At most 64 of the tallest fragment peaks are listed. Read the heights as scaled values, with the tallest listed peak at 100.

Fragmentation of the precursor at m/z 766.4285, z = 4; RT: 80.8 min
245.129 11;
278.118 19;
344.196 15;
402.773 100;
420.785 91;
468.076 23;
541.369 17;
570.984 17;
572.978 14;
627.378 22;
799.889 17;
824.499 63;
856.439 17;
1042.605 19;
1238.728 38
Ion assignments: {"541.369": "y5", "824.499": "y7 +PW", "1042.605": "y9 +FA", "1238.728": "y11 +PV", "799.889": "b15++", "856.439": "b16++ +I", "344.196": "int. PVF"}
Top candidate: SELKPSLDKGDVVDDIIPVFAPWPALLK
Probability correct: 60%
Measured neutral mass: 3061.685 Da

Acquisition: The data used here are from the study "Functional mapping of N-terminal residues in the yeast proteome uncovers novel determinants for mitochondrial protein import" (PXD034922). The sample was taken from Saccharomyces cerevisiae. Experimental condition: strain: BY4741; material: cells; genotype: ARD1-protein A tagged; treatment: bait Ard1p (NatA); extract: IgG affinity purification of translating ribosomes (sel-TRAP). Digest: trypsin. Acquisition details: instrument Q Exactive, fragmentation HCD.